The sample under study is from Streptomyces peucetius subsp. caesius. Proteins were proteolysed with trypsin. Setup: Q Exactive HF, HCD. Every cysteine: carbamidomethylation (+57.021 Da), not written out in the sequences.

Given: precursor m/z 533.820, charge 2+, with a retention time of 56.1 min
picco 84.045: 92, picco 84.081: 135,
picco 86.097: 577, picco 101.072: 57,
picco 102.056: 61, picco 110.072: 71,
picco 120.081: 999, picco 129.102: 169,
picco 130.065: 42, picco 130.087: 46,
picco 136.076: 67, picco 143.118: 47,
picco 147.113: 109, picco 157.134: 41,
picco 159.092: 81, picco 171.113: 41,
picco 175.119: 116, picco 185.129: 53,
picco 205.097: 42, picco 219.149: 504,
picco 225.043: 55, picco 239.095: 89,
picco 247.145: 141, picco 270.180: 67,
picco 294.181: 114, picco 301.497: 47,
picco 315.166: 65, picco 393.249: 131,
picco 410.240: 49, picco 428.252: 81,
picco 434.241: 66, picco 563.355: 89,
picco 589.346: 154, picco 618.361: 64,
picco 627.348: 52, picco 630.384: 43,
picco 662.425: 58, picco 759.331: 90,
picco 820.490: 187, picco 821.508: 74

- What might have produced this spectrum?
  * VFSAVGIVFK (prob. 0.99)

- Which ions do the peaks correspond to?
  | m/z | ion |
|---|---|
| 120.08 | F immonium |
| 86.10 | L/I immonium |
| 219.15 | a2 |
| 820.49 | y8 |
| 129.10 | y1-H2O |
| 247.15 | b2 |
| 84.08 | K-NH3 immonium |
| 393.25 | y3 |
| 294.18 | y2 |
| 147.11 | y1 |
| 563.36 | y5 |
| 270.18 | int VGI |
| 315.17 | int SAVG |
| 662.43 | y6 |
| 143.12 | int AV-CO |
| 130.09 | y1-NH3 |
| 171.11 | int AV |

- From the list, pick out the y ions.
  y1, y2, y3, y5, y6 and y8.

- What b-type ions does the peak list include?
  b2.

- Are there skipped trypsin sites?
  Zero missed sites.

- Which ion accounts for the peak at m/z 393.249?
  The annotation at m/z 393.249 is y3, which stands for the last 3 residues (VFK), charge 1+.